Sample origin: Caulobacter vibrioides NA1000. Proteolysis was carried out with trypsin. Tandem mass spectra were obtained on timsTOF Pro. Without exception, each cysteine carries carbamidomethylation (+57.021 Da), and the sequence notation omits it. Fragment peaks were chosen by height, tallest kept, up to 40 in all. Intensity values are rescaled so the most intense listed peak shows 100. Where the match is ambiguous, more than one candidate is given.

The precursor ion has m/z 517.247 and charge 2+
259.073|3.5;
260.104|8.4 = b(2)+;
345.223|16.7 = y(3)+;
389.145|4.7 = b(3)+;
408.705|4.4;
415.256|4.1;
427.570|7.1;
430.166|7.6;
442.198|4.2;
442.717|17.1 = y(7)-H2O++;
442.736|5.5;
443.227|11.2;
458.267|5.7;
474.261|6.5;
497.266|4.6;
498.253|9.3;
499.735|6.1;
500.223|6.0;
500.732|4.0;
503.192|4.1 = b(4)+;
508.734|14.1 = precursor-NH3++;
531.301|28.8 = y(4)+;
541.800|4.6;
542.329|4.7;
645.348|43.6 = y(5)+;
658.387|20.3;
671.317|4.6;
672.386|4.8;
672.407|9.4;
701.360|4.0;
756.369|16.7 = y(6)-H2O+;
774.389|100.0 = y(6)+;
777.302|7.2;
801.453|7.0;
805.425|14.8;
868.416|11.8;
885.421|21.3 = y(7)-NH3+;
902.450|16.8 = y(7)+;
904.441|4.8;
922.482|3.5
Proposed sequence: MQENWIGR (99%)
Chemical formula: C44H68N14O13S
Monoisotopic mass: 1032.4811 Da
Bond coverage: 5 of 7
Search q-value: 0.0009
From protein: Leucine--tRNA ligase (leuS, B8GW27)
Residues: 219-226
Species: Caulobacter vibrioides